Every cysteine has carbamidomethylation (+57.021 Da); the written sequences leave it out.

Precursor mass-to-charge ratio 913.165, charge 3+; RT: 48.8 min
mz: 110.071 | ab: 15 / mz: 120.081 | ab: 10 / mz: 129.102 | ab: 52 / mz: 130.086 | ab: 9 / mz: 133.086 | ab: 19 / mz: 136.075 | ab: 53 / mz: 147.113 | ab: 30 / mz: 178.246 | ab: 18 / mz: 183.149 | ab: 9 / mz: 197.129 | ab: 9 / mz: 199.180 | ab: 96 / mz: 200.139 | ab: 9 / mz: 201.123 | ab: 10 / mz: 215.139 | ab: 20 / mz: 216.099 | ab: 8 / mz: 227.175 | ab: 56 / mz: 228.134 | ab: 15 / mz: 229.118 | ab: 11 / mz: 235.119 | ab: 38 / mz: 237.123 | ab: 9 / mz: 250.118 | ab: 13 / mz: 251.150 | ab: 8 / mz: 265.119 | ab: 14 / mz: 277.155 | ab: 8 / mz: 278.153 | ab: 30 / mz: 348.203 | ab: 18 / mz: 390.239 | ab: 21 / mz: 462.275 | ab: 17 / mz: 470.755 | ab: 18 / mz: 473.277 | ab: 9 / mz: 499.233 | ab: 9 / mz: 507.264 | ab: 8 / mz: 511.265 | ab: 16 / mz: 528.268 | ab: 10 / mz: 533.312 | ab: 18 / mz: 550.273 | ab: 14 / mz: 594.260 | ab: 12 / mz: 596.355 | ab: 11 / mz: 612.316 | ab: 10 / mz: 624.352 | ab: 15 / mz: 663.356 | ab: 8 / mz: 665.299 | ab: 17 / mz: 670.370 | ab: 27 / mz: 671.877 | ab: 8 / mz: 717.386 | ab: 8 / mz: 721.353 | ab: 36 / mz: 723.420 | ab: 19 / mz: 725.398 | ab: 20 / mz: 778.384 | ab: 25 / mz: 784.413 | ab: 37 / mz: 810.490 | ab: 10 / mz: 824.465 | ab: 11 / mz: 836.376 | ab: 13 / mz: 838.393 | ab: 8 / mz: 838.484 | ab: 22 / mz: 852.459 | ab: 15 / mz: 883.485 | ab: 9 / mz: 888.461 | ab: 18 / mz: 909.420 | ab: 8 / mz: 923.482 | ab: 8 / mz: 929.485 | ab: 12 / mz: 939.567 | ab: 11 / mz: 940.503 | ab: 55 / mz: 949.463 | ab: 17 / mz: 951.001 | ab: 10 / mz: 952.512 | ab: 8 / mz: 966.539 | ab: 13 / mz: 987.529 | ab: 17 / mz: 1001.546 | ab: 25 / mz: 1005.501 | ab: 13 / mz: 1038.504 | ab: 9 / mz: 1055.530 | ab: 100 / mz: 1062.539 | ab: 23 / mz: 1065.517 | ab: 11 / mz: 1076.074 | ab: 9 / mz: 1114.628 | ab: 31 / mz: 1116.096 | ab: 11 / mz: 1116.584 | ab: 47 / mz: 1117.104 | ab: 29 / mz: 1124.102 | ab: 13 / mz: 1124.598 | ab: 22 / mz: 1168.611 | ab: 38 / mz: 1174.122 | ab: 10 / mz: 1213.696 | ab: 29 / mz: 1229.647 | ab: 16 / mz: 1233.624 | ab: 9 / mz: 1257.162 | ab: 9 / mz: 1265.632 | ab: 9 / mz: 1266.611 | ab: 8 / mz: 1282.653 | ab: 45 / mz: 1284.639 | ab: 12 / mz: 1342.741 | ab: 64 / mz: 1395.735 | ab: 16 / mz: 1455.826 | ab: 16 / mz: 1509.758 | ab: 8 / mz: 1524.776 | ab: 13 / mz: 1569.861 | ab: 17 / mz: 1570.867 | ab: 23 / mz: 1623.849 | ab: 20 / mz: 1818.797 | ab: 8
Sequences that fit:
* LIYTPHIYLVELNIDGVNHAAIMK (prob. 99%)
Formula: C127H201N31O34S
Calculated mass: 2736.4673 Da
Intensity explained: 68%
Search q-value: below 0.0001
Source protein: Large ribosomal subunit protein bL25 (rplY, A0A2M8TU77)
Organism: Prevotella intermedia
Measured neutral mass: 2736.473 Da
Annotated peaks: 1055.53: y10+ | 199.18: a2+ | 1342.74: b11+ | 227.18: b2+ | 940.50: y9+ | 136.08: Imm-Y | 129.10: y1-H2O+ | 1282.65: y12+ | 1168.61: y11+ | 235.12: internal-PH | 784.41: y7+ | 1114.63: b9+ | 147.11: y1+ | 278.15: y2+ | 1213.70: b10+ | 670.37: y6+ | 1001.55: b8+ | 1570.87: b13+ 13C | 1124.60: y20++ 13C | 838.48: b7+ | 390.24: b3+ | 725.40: b6+ | 1623.85: y15+ | 723.42: internal-PHIYLV | 533.31: y5+ | 348.20: internal-PHI | 470.76: y9++ | 1569.86: b13+ | 462.28: y4+ | 1455.83: b12+ | 1395.74: y13+ | 511.27: internal-PHIY | 110.07: Imm-H | 624.35: internal-PHIYL | 228.13: internal-LN | 265.12: internal-YT | 1524.78: y14+ | 1124.10: y20++ | 229.12: internal-VE | 810.49: a7+ | 1174.12: b21++ | 201.12: internal-VE-CO | 528.27: y10++ | 883.49: y8+ | 237.12: internal-YT-CO | 1265.63: y12-NH3+ | 473.28: b4-H2O+ | 130.09: y1-NH3+ | 499.23: internal-YTPH | 200.14: internal-LN-CO | 1038.50: y10-NH3+ | 671.88: b11++ | 923.48: y9-NH3+ | 251.15: internal-HI | 277.16: internal-IY

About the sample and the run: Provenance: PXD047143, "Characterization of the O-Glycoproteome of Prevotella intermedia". In terms of species, the sample is from Prevotella intermedia ATCC 25611 = DSM 20706. The sample: strain: ATCC 25611. Enzyme used for proteolysis: trypsin. For these measurements the instrument was Orbitrap Fusion Lumos.